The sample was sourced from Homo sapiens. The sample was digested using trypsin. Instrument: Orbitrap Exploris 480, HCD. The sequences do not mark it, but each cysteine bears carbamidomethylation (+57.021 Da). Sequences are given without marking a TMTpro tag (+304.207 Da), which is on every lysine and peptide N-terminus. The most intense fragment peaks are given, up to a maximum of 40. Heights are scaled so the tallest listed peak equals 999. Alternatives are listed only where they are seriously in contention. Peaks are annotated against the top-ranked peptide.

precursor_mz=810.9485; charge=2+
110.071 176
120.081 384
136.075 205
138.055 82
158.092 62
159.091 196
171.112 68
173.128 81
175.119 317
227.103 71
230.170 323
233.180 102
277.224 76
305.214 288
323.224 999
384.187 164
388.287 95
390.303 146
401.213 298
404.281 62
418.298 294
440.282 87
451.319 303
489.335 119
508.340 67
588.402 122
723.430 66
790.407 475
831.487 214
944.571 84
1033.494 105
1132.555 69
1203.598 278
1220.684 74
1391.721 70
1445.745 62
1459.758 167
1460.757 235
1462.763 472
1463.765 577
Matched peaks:
- y1 +R, 175.119
- y3 +PE, 401.213
- y6 +LFQ(deam), 790.407
- y9 +AGD, 1033.494
- y10 +V, 1132.555
- y11 +A, 1203.598
- b1 +I, 418.298
- b2 +A, 489.335
- b3 +V, 588.402
- b6 +AGD, 831.487
- b7 +L, 944.571
- b9 +FQ(deam), 1220.684
- y1-NH3, 158.092
- y3-NH3, 384.187
- a1, 390.303
- immonium F, 120.081
- whole tag, 305.214
Candidate: IAVAGDLFQ(deam)PER
How sure: 98%
Other contenders: none found
Mods: deamidation on Q9; Monoisotopic mass: 1619.8844 Da; Error: -1.2 ppm; Explained intensity: 43%; Bonds covered: 7 of 11; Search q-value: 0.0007; Source protein: Growth arrest-specific protein 6 (GAS6, Q14393); Position in protein: 403-414; Order taken from the database: A4-D6, F8-Q9, P10-E11